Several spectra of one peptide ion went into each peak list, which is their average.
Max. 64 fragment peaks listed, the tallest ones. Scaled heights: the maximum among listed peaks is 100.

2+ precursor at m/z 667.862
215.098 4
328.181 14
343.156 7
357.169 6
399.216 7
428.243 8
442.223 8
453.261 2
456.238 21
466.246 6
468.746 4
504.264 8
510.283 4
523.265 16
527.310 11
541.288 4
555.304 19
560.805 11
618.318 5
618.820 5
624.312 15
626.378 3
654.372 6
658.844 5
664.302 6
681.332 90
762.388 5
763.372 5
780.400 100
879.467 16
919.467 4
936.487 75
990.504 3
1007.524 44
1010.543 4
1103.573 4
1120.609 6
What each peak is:
780.400: y8
681.332: y7
936.487: y10
1007.524: y11
456.238: b5
555.304: b6
523.265: y5
879.467: y9
624.312: y6
328.181: b3
527.310: a6
560.805: y12++
428.243: a5
504.264: y11++
399.216: b4
357.169: int(DIAG)
654.372: b7
466.246: y4
664.302: y7-NH3
1120.609: y12
618.820: y13++ 13C
658.844: precursor-H2O++
618.318: y13++
763.372: y8-NH3
762.388: y8-H2O
468.746: y10++
919.467: y10-NH3
215.098: b2
1103.573: b12
990.504: y11-NH3
626.378: a7
ID: VDIAGVVGTGPHGR (confidence 0.99)
Modified residues: none; Theoretical neutral mass: 1333.7102 Da; Intensity explained: 95%; Bonds covered: 11 of 13; Order taken from the database: P11-H12, G13-R14

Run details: The biological source of the sample is Zea mays. Fragmentation type: CID.